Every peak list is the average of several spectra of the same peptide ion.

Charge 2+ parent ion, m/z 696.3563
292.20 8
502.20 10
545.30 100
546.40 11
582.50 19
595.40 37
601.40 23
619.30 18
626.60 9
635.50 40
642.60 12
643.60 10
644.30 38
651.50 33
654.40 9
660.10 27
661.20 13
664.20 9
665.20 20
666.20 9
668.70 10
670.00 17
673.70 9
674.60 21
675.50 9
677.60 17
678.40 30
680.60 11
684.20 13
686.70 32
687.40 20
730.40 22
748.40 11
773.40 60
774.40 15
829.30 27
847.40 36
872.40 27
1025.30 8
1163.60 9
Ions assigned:
b4-H2O 502.20
y5 545.30
y5 M+1 546.40
y10++ 582.50
b5-H2O 601.40
b5 619.30
y6 644.30
precursor-H2O++ 687.40
b6-H2O 730.40
b6 748.40
y7 773.40
y7 M+1 774.40
b7-H2O 829.30
b7 847.40
y8 872.40
y10 1163.60
Rank 1: EVYQVEVPSDVK, probability 90%
Mods: none
Formula: C62H98N14O22
Monoisotopic mass: 1390.6980 Da
Matched intensity: 52%
Bond coverage: 5 of 11
Protein match: DNA mismatch repair protein msh6 (msh6, O74502)
Position in protein: 878-889
Order not shown by the fragments: E1-V2, Y3-Q4, P8-K12

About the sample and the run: This one is from Schizosaccharomyces pombe. The peptide ions were fragmented by CID. Low-resolution MS/MS; allow 0.5 m/z on fragment masses.